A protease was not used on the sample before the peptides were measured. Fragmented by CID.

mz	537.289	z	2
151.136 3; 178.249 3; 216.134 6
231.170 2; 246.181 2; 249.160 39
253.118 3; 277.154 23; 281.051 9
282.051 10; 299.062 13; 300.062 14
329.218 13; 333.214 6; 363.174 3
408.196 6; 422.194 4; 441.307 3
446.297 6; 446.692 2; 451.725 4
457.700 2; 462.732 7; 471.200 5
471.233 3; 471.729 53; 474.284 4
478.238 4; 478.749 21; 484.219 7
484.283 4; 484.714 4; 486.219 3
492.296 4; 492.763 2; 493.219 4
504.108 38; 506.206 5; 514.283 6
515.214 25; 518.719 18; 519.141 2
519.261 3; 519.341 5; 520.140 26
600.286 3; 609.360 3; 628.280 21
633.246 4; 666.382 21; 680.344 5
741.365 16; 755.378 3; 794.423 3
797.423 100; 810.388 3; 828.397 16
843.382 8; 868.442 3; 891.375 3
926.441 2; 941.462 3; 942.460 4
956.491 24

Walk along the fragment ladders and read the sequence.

The 2+ precursor at m/z 537.289 corresponds to a neutral mass of 1072.563 Da.

The y-ion series, read from the C-terminus, with a start of 19.018 (water plus a proton):
y2 246.181: +227.163 = a gap, perhaps K + V
y3 333.214: +87.033 = S
y4 446.297: +113.083 = L/I
y5 609.360: +163.063 = Y
y6 666.382: +57.022 = G
y7 797.423: +131.041 = M
From: last y ion; to: whole peptide (MH+); difference: 276.15 = a gap, perhaps L/I + Y

Here is the b series, read from the N-terminus and starting from a proton (1.007):
b2 277.154: +276.147 = a gap, perhaps L/I + Y
b3 408.196: +131.042 = M
b5 628.280: +220.084 = a gap, perhaps G + Y
b6 741.365: +113.085 = L/I
b7 828.397: +87.032 = S
b8 956.491: +128.094 = K
How far from the last b ion to MH+ minus water? 99.07 = V

Partial sequence: <gap 276.147>MGYLSKV. L = Leu or Ile.

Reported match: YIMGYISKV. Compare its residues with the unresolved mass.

- YI: calculated 276.147, observed 276.147
Calculated mass 1072.563 Da; observed 1072.563 Da.

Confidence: almost certain, 99%
Fragment annotation: 216.134 [int(SK)] | 246.181 [y2] | 249.160 [a2] | 277.154 [b2] | 329.218 [int(ISK)] | 333.214 [y3] | 408.196 [b3] | 446.297 [y4] | 478.749 [b8++] | 600.286 [a5] | 609.360 [y5] | 628.280 [b5] | 666.382 [y6] | 741.365 [b6] | 797.423 [y7] | 810.388 [b7-H2O] | 828.397 [b7] | 956.491 [b8]